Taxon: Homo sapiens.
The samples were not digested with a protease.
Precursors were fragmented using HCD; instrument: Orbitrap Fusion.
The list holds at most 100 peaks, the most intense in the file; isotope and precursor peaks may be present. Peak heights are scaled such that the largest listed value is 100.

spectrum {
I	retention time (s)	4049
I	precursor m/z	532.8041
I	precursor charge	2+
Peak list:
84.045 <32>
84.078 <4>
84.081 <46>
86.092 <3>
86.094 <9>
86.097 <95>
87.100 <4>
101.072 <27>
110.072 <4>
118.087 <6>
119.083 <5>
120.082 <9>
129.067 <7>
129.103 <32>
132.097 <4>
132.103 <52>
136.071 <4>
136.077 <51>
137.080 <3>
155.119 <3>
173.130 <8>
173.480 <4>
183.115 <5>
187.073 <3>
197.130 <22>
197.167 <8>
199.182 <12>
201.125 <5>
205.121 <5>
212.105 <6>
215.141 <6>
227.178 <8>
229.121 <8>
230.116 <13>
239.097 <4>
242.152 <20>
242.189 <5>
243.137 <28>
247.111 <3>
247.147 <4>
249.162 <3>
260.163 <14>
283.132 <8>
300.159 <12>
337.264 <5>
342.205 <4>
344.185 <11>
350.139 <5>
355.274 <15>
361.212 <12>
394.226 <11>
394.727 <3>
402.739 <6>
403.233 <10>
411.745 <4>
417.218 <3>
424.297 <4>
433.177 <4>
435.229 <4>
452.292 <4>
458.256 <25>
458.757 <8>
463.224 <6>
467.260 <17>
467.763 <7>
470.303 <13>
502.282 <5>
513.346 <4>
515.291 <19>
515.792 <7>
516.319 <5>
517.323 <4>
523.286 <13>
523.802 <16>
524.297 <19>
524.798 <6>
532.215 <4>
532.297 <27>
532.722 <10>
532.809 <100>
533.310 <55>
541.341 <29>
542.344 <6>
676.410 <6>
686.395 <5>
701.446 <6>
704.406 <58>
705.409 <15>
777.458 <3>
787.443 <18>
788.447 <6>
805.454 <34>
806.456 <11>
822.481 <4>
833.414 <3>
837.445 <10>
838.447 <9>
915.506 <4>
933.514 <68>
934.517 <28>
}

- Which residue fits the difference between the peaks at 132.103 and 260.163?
  The spacing comes out at 128.060. That corresponds to glutamine (Q), residue mass 128.059.

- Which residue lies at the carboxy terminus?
  Leucine or isoleucine (L/I)

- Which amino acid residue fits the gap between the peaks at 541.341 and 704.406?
  gap=163.065; residue=tyrosine (Y); residue mass=163.063

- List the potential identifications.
  #1 KLLDAYTQI (0.99)

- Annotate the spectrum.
  532.809,precursor++
86.097,imm(L/I)
933.514,b8
704.406,b6
533.310,precursor++ isotope
132.103,y1
136.077,imm(Y)
84.081,imm(K-NH3)
805.454,b7
84.045,imm(Q-NH3)
541.341,b5
243.137,y2-NH3
934.517,b8 isotope
101.072,imm(Q)
458.256,b8-H2O++
242.152,y2-H2O
524.297,precursor-NH3++
787.443,b7-H2O
467.260,b8++
523.802,precursor-H2O++
355.274,b3
705.409,b6 isotope
260.163,y2
230.116,int. TQ
470.303,b4
361.212,y3
300.159,int. LDA
199.182,int. LL-CO
394.226,b7-H2O++
344.185,y3-NH3
806.456,b7 isotope
403.233,b7++
458.757,b8-H2O++ isotope
229.121,int. LD
227.178,int. LL
467.763,b8++ isotope
524.798,precursor-NH3++ isotope
463.224,int. LDAY
212.105,int. TQ-H2O
542.344,b5 isotope
788.447,b7-H2O isotope
676.410,a6
201.125,int. LD-CO
686.395,b6-H2O
337.264,b3-H2O
350.139,int. DAY
242.189,b2
342.205,int. LLD
87.100,imm(L/I) isotope
452.292,b4-H2O
915.506,b8-H2O
513.346,a5
777.458,a7
394.727,b7-H2O++ isotope
137.080,imm(Y) isotope
187.073,int. DA

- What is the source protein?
  M-phase phosphoprotein 9 (MPHOSPH9, Q99550), residues 772 to 780.

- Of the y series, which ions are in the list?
  y1, y2 and y3.

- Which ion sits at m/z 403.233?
  Peak m/z 403.233 -> b7++: the first 7 residues (KLLDAYT), charge 2+.

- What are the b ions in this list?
  b2, b3, b4, b5, b6, b7 and b8.